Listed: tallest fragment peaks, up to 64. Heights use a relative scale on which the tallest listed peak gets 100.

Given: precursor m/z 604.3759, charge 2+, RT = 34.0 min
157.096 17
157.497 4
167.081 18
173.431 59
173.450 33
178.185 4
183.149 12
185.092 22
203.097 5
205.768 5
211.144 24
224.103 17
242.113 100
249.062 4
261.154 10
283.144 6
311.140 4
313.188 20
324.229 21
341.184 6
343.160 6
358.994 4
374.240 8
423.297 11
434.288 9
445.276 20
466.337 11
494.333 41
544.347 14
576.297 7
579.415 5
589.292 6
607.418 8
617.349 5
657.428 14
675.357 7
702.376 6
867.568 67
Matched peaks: {"y2 +NK": 261.15, "y3 +I": 374.24, "y4 +A": 445.28, "y5 +V": 544.35, "y6 +I": 657.43, "y8 +PL": 867.57, "y8++": 434.29, "b2 +[Acetyl]-AA": 185.09, "b3 +G": 242.11, "b4 +V": 341.18, "b2-H2O": 167.08, "b3-H2O": 224.10, "a2": 157.10, "a4": 313.19, "int PL-CO": 183.15, "int PL": 211.14, "int PLI": 324.23, "int VPLI": 423.30, "int PLIVA": 494.33, "int PLIVAI": 607.42}
Candidates: {"[Acetyl]-AAGVPLIVAINK": 0.85}
Modified residues: acetylation on the N-terminus | Chemical formula: C56H98N14O15 | Theoretical neutral mass: 1206.7336 Da | Error: +3.0 ppm | Share of listed intensity explained: 72% | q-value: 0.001 | From protein: Translation initiation factor IF-2 (infB, Q18BH4) | Position in protein: 245-256 | Protein's organism: Clostridioides difficile | Measured neutral mass: 1206.737 Da | Order not fixed by the main ion series: A1-A2, P5-L6, N11-K12

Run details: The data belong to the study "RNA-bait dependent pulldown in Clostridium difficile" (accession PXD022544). The sample was obtained from Clostridioides difficile 630. The sample: strain: 630; material: cell lysate; extract: RNA-bait pull-down eluate (streptavidin beads). Enzymatic digestion was performed using trypsin. Instrument: Orbitrap Fusion, HCD.